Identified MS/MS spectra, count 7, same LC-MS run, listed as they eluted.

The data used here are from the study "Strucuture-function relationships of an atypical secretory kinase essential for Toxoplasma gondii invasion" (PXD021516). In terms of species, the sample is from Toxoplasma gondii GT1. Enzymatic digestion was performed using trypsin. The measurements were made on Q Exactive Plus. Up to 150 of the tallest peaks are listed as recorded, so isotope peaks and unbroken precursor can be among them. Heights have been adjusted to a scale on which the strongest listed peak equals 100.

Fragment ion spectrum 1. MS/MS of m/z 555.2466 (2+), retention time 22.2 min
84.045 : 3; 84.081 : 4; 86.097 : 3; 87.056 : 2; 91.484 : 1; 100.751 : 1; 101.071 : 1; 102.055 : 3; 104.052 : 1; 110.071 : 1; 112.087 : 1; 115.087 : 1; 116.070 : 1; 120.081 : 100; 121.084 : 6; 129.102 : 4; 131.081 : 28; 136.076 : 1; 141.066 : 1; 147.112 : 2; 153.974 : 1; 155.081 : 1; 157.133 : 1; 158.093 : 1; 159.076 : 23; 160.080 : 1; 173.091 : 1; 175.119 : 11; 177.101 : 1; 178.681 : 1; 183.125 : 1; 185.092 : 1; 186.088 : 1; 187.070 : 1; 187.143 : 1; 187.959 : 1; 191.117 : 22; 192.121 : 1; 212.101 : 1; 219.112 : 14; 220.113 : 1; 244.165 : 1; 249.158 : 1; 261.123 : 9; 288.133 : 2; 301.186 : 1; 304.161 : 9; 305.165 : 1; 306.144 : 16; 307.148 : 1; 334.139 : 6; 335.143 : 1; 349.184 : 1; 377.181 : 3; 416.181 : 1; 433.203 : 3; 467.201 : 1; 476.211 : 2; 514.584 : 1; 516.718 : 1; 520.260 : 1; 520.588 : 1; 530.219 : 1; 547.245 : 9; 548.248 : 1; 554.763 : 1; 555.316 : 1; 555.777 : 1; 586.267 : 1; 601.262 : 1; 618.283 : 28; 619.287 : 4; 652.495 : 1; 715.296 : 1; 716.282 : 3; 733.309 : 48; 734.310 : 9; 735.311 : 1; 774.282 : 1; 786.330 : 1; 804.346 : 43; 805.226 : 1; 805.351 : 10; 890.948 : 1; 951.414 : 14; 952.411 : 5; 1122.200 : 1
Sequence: SAFADANEER (prob. 99%)
Mods: none
Precursor mass error: +0.1 ppm
Source protein: Inner membrane complex protein IMC2A (TGGT1_228170, S7UX86)
Protein's organism: Toxoplasma gondii
Residues the ladder does not order: S1-A2
Peak identities:
m/z 84.05: imm E-H2O
m/z 87.06: imm N
m/z 102.06: imm E
m/z 112.09: imm R-NH3
m/z 120.08: imm F
m/z 121.08: imm F isotope
m/z 131.08: a2
m/z 141.07: b2-H2O
m/z 158.09: y1-NH3
m/z 159.08: b2
m/z 160.08: b2 isotope
m/z 175.12: y1
m/z 186.09: int AN
m/z 187.07: int AD
m/z 191.12: int AF-CO
m/z 192.12: int AF-CO isotope
m/z 219.11: int AF
m/z 220.11: int AF isotope
m/z 288.13: b3-H2O
m/z 304.16: y2
m/z 305.17: y2 isotope
m/z 306.14: b3
m/z 307.15: b3 isotope
m/z 334.14: int FAD
m/z 335.14: int FAD isotope
m/z 349.18: a4
m/z 377.18: b4
m/z 416.18: y3-NH3
m/z 433.20: y3
m/z 467.20: y8-H2O^2
m/z 476.21: y8^2
m/z 530.22: y4-NH3
m/z 547.25: y4
m/z 548.25: y4 isotope
m/z 601.26: y5-NH3
m/z 618.28: y5
m/z 619.29: y5 isotope
m/z 715.30: y6-H2O
m/z 716.28: y6-NH3
m/z 733.31: y6
m/z 734.31: y6 isotope
m/z 735.31: y6 2nd isotope
m/z 786.33: y7-H2O
m/z 804.35: y7
m/z 805.35: y7 isotope
m/z 951.41: y8
m/z 952.41: y8 isotope

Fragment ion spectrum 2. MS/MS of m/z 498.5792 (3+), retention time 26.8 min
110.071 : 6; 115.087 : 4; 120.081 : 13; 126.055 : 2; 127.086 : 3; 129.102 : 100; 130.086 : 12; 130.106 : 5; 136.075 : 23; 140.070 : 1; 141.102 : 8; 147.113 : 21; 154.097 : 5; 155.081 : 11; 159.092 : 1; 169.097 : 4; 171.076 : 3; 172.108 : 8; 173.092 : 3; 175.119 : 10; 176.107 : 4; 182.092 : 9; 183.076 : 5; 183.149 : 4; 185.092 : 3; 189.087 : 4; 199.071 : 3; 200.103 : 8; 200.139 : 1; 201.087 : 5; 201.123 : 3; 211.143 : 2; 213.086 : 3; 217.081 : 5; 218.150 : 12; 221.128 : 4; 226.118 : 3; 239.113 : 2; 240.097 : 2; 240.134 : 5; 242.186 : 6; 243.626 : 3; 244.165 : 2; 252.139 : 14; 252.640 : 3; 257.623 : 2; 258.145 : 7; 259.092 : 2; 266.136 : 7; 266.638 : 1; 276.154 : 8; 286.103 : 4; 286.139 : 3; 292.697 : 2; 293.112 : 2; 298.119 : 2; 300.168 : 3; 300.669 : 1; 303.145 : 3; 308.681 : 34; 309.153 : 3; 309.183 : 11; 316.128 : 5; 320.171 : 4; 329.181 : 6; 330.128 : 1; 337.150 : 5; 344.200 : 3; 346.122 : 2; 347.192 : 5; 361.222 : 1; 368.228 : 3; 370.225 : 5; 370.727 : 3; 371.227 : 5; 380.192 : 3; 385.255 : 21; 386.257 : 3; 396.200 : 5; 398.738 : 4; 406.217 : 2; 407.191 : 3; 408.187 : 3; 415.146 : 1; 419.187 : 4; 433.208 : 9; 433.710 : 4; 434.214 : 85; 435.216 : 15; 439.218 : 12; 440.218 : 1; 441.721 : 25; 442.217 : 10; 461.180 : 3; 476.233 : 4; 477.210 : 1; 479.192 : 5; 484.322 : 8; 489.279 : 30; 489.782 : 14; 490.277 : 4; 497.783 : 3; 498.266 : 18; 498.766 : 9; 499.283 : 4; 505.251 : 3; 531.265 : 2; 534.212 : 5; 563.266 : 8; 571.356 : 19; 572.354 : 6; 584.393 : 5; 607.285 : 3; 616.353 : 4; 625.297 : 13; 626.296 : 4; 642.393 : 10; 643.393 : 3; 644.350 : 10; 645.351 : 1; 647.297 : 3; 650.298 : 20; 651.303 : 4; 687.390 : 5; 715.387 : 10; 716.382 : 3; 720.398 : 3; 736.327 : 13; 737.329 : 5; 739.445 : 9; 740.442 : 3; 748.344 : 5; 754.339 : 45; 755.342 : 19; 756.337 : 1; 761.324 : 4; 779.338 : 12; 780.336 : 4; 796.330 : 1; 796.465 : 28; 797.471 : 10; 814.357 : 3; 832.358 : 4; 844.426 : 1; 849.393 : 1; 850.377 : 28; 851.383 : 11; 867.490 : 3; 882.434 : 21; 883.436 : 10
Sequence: YRNPLAESSEEAK (prob. 99%)
Mods: none
Precursor mass error: -0.0 ppm
Source protein: Nuclear factor NF7 (TGGT1_248810, S7V0H2)
Protein's organism: Toxoplasma gondii
Residues the ladder does not order: Y1-R2
Peak identities:
m/z 129.10: y1-H2O
m/z 130.09: y1-NH3
m/z 130.11: y1-H2O isotope
m/z 136.08: imm Y
m/z 147.11: y1
m/z 200.14: y2-H2O
m/z 201.12: y2-NH3
m/z 218.15: y2
m/z 257.62: b4-NH3^2
m/z 266.14: b4^2
m/z 266.64: b4^2 isotope
m/z 303.15: b2-NH3
m/z 320.17: b2
m/z 329.18: y3-H2O
m/z 330.13: int EEA
m/z 346.12: int SEE
m/z 347.19: y3
m/z 406.22: a3
m/z 434.21: b3
m/z 435.22: b3 isotope
m/z 476.23: y4
m/z 531.27: b4
m/z 563.27: y5
m/z 616.35: a5
m/z 644.35: b5
m/z 645.35: b5 isotope
m/z 650.30: y6
m/z 651.30: y6 isotope
m/z 687.39: a6
m/z 715.39: b6
m/z 761.32: y7-H2O
m/z 779.34: y7
m/z 780.34: y7 isotope
m/z 844.43: b7
m/z 850.38: y8
m/z 851.38: y8 isotope

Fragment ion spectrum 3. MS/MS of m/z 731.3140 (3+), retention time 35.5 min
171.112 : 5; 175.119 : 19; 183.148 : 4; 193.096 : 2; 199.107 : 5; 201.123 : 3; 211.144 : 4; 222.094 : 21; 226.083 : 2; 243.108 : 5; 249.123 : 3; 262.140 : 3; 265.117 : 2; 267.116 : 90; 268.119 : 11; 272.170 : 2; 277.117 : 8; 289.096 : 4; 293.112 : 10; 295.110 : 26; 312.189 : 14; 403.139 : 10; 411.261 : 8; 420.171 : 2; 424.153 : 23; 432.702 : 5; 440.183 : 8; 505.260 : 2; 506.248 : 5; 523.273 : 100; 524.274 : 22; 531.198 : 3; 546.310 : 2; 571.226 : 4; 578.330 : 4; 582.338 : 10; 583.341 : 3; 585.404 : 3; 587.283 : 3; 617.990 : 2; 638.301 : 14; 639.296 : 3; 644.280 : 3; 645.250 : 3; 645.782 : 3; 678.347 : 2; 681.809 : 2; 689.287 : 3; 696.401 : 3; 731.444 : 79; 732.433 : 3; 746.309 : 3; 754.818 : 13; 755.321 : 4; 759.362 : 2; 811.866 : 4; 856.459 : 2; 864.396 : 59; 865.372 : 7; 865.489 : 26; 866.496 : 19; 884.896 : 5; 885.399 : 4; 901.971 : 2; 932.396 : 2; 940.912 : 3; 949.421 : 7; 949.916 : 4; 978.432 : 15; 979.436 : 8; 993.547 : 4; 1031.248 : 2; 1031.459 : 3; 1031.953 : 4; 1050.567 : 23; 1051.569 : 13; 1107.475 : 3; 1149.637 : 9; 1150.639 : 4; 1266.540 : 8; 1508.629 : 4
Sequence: MYEFINQC[Carbamidomethyl]QNPEDPNHR (prob. 99%)
Mods: carbamidomethylation on C8
Precursor mass error: -0.4 ppm
Source protein: Rhoptry neck protein RON3 (TGGT1_223920, S7UWM8)
Protein's organism: Toxoplasma gondii
Residues the ladder does not order: M1-Y2, N6-Q7, C8-Q9, P11-E12, P14-H16
Peak identities:
m/z 175.12: y1
m/z 243.11: int NQ
m/z 249.12: int EF-CO
m/z 262.14: y4^2
m/z 265.12: int YE-CO
m/z 267.12: a2
m/z 268.12: a2 isotope
m/z 277.12: int EF
m/z 289.10: int QC[Carbamidomethyl]
m/z 293.11: int YE
m/z 295.11: b2
m/z 403.14: int NQC[Carbamidomethyl]
m/z 424.15: b3
m/z 432.70: y7^2
m/z 440.18: int YEF
m/z 505.26: y4-H2O
m/z 506.25: y4-NH3
m/z 523.27: y4
m/z 524.27: y4 isotope
m/z 531.20: int NQC[Carbamidomethyl]Q
m/z 571.23: b4
m/z 638.30: y5
m/z 689.29: y11-NH3^2
m/z 746.31: y12-NH3^2
m/z 754.82: y12^2
m/z 755.32: y12^2 isotope
m/z 864.40: y7
m/z 884.90: y14^2
m/z 885.40: y14^2 isotope
m/z 949.42: y15^2
m/z 949.92: y15^2 isotope
m/z 978.43: y8
m/z 979.44: y8 isotope
m/z 1266.54: y10
m/z 1508.63: y12

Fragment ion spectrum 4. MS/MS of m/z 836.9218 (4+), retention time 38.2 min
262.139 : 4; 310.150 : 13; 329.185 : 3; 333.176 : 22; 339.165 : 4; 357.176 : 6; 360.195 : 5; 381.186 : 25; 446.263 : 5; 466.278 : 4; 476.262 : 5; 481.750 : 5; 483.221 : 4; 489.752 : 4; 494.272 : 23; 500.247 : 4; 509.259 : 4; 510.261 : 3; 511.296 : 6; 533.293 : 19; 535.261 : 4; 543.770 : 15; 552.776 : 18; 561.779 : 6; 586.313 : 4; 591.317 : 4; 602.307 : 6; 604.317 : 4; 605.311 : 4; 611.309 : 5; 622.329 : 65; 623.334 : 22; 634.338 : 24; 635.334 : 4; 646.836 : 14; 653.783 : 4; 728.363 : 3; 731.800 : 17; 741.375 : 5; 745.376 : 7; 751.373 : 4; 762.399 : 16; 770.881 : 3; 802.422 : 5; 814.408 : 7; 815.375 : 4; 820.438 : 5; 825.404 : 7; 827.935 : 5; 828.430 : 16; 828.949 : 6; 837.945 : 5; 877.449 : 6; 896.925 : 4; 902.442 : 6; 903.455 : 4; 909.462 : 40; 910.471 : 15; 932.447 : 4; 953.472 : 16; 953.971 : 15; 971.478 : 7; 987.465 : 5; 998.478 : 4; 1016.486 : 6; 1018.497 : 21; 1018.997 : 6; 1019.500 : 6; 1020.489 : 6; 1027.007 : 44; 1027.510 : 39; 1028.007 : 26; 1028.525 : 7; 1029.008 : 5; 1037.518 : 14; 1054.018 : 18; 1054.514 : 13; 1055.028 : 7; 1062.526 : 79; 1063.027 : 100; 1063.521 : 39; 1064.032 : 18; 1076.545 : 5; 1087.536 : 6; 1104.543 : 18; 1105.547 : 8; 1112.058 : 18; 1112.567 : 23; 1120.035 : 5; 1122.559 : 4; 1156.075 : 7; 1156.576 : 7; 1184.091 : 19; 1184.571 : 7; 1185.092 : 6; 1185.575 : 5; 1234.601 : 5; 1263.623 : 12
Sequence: ATHALQPTGTGSVAFTRPGQGSNAQFQTSLADK (prob. 99%)
Mods: none
Precursor mass error: +1.1 ppm
Source protein: Transmembrane protein (TGGT1_310360, A0A125YSI9)
Protein's organism: Toxoplasma gondii
Residues the ladder does not order: A1-H3, G11-S12, R17-A24, D32-K33
Peak identities:
m/z 262.14: y2
m/z 310.15: b3
m/z 333.18: y3
m/z 357.18: int PTGT
m/z 360.20: b7^2
m/z 381.19: b4
m/z 446.26: y4
m/z 466.28: a5
m/z 476.26: b5-H2O
m/z 489.75: b10^2
m/z 494.27: b5
m/z 509.26: b11-H2O^2
m/z 533.29: y5
m/z 552.78: b12-H2O^2
m/z 561.78: b12^2
m/z 602.31: y17^3
m/z 604.32: b6-H2O
m/z 605.31: b6-NH3
m/z 611.31: b13^2
m/z 622.33: b6
m/z 623.33: b6 isotope
m/z 634.34: y6
m/z 646.84: b14^2
m/z 745.38: y7-NH3
m/z 762.40: y7
m/z 770.88: b16^2
m/z 802.42: b8-H2O
m/z 820.44: b8
m/z 877.45: b9
m/z 909.46: y8
m/z 910.47: y8 isotope
m/z 953.47: y18^2
m/z 953.97: y18^2 isotope
m/z 1018.50: b11-NH3
m/z 1019.50: b11-NH3 isotope
m/z 1020.49: y9-NH3
m/z 1027.01: y19^2
m/z 1027.51: y19^2 isotope
m/z 1028.01: y19^2 2nd isotope
m/z 1037.52: y9
m/z 1054.02: y20-NH3^2
m/z 1054.51: y20-NH3^2 isotope
m/z 1062.53: y20^2
m/z 1063.03: y20^2 isotope
m/z 1063.52: y20^2 2nd isotope
m/z 1104.54: b12-H2O
m/z 1105.55: b12-H2O isotope
m/z 1112.06: y21^2
m/z 1112.57: y21^2 isotope
m/z 1122.56: b12
m/z 1184.09: y23^2
m/z 1234.60: y24^2

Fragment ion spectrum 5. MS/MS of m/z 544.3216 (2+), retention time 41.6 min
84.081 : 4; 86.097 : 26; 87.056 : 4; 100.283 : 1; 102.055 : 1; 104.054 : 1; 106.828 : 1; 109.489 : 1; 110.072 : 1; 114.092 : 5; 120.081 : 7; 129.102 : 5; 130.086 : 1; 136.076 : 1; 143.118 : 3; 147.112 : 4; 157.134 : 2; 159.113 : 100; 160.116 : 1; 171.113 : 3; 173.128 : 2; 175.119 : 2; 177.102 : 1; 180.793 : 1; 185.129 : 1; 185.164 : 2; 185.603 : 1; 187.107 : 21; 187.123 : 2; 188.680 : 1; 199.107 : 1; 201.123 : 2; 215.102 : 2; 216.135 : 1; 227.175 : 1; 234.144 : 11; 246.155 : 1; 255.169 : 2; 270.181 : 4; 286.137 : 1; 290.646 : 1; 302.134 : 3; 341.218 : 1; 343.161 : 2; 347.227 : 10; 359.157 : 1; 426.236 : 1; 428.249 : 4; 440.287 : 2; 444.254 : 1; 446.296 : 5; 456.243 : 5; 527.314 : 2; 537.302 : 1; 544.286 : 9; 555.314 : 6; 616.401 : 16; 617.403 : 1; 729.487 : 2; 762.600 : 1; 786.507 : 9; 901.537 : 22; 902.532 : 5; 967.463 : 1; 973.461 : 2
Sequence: SVDGLGLVISK (prob. 99%)
Mods: none
Precursor mass error: +0.2 ppm
Source protein: poly(ADP-ribose) glycohydrolase (TGGT1_280380, S7W2K3)
Protein's organism: Toxoplasma gondii
Residues the ladder does not order: S1-V2, G6-L7
Peak identities:
m/z 84.08: imm K-NH3
m/z 86.10: imm L/I
m/z 129.10: y1-H2O
m/z 130.09: y1-NH3
m/z 143.12: int GL-CO
m/z 147.11: y1
m/z 159.11: a2
m/z 160.12: a2 isotope
m/z 171.11: int GL
m/z 173.13: int IS-CO
m/z 187.11: b2
m/z 201.12: int IS
m/z 215.10: int VD
m/z 216.14: y2-H2O
m/z 234.14: y2
m/z 270.18: int GLV
m/z 286.14: int DGL
m/z 302.13: b3
m/z 341.22: int GLGL
m/z 343.16: int DGLG
m/z 347.23: y3
m/z 359.16: b4
m/z 446.30: y4
m/z 616.40: y6
m/z 617.40: y6 isotope
m/z 729.49: y7
m/z 786.51: y8
m/z 901.54: y9

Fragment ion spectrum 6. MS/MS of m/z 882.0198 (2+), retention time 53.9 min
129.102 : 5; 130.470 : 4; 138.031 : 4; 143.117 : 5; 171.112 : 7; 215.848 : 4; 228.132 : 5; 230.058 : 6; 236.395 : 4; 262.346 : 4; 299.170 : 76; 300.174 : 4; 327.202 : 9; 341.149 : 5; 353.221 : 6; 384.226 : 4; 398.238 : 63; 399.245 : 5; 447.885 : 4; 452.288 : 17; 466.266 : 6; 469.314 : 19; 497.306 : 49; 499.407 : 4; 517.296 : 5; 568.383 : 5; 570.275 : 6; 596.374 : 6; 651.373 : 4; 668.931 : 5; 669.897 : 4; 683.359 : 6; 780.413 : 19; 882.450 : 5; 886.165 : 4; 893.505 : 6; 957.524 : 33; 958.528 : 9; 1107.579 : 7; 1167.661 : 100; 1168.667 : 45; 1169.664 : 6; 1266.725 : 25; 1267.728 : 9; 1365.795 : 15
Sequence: GLQVVVPLPTLEEIQK (prob. 90%)
Mods: none
Precursor mass error: +0.6 ppm
Source protein: Transmembrane protein (TGGT1_269690, S7V563)
Protein's organism: Toxoplasma gondii
Residues the ladder does not order: G1-L2, P7-L8, P9-E12, E13-K16
Peak identities:
m/z 129.10: y1-H2O
m/z 143.12: a2
m/z 171.11: b2
m/z 228.13: int QV
m/z 299.17: b3
m/z 300.17: b3 isotope
m/z 327.20: int QVV
m/z 398.24: b4
m/z 399.25: b4 isotope
m/z 469.31: a5
m/z 497.31: b5
m/z 517.30: y4
m/z 568.38: a6
m/z 570.28: int PTLEE
m/z 596.37: b6
m/z 651.37: int PLPTLE
m/z 683.36: int PTLEEI
m/z 957.52: y8
m/z 958.53: y8 isotope
m/z 1167.66: y10
m/z 1168.67: y10 isotope
m/z 1169.66: y10 2nd isotope
m/z 1266.73: y11
m/z 1267.73: y11 isotope
m/z 1365.80: y12

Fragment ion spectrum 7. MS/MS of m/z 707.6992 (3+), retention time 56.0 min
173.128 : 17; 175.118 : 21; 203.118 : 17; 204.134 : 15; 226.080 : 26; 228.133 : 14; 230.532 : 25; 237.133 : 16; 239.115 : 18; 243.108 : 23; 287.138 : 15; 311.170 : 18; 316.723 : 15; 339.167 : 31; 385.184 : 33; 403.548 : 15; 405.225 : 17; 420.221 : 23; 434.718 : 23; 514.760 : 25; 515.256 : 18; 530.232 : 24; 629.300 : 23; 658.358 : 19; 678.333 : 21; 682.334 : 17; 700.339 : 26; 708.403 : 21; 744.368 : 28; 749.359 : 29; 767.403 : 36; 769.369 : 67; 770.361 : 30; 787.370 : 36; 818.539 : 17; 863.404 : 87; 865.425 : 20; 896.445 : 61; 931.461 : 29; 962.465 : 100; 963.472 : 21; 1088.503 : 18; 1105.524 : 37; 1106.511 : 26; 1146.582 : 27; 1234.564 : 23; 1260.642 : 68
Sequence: QNLASTFVNALVNAGAC[Carbamidomethyl]KDK (prob. 90%)
Mods: carbamidomethylation on C17
Precursor mass error: +3.5 ppm
Source protein: Proteasome 26S regulatory subunit (TGGT1_313410, S7W860)
Protein's organism: Toxoplasma gondii
Residues the ladder does not order: Q1-N2, L3-V8, A10-L11, G15-K20
Peak identities:
m/z 226.08: b2-NH3
m/z 243.11: b2
m/z 339.17: b3-NH3
m/z 678.33: y6
m/z 744.37: b7-H2O
m/z 749.36: y7
m/z 863.40: y8
m/z 931.46: y18-NH3^2
m/z 962.47: y9
m/z 963.47: y9 isotope
m/z 1146.58: y11
m/z 1260.64: y12